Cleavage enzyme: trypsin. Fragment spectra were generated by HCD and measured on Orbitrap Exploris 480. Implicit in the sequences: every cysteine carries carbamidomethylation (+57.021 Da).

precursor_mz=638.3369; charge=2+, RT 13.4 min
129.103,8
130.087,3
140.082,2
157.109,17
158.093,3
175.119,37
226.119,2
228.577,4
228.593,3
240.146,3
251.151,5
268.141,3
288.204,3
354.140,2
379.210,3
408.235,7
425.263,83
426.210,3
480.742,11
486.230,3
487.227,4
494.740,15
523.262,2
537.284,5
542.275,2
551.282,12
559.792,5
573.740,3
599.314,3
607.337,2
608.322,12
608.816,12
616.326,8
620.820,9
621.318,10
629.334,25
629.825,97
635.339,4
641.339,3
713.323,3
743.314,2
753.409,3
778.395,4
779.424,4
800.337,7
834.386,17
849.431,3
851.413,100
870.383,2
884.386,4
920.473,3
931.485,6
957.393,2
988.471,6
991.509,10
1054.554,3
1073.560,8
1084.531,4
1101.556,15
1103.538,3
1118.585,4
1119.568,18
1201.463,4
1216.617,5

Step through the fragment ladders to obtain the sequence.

Precursor record: m/z 638.3369 | charge 2+ | neutral mass 1274.659 Da.

Starting from water plus a proton (19.018), the y series reads from the C-terminus:
y1 175.119: +156.101 = R
y2 288.204: +113.085 = L/I
y3 425.263: +137.059 = H
y5 641.339: +216.076 = perhaps D + T, or E + S (order unknown)
y6 778.395: +137.056 = H
y7 849.431: +71.036 = A
y8 920.473: +71.042 = A
y9 991.509: +71.036 = A
y10 1119.568: +128.059 = Q
The gap from the last y ion to the whole peptide (MH+) is 156.10, which corresponds to R

Reading from the N-terminal end, the b series starts at a proton (1.007):
b ion 635.339: +634.332 = a gap, not read here
b ion 851.413: +216.074 = perhaps D + T, or E + S (order unknown)
b ion 988.471: +137.058 = H
b ion 1101.556: +113.085 = L/I
Delta (MH+ - H2O - last b): 156.10 = R

Reading, N- to C-terminus: RQAAAH[216.074]HLR (unresolved stretches are given as masses). Each L may be isoleucine.

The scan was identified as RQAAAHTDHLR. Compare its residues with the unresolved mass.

TD weighs 216.075, for the gap of 216.074.
Total: 1274.659 Da calculated, 1274.659 Da from the precursor.

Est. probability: 99%
Peaks accounted for: 175.119 -> y1, 288.204 -> y2, 425.263 -> y3, 641.339 -> y5, 778.395 -> y6, 849.431 -> y7, 920.473 -> y8, 991.509 -> y9, 1119.568 -> y10, 635.339 -> b6, 851.413 -> b8, 426.210 -> b8^2, 988.471 -> b9, 494.740 -> b9^2, 1101.556 -> b10, 551.282 -> b10^2, 157.109 -> y1-H2O, 158.093 -> y1-NH3, 408.235 -> y3-NH3, 523.262 -> y4-NH3, 268.141 -> b2-NH3, 834.386 -> b8-NH3, 486.230 -> b9-NH3^2, 1084.531 -> b10-NH3, 542.275 -> b10-H2O^2, 1073.560 -> a10, 629.334 -> parent-H2O^2, 629.825 -> parent-NH3^2, 251.151 -> internal HL, 354.140 -> internal HTD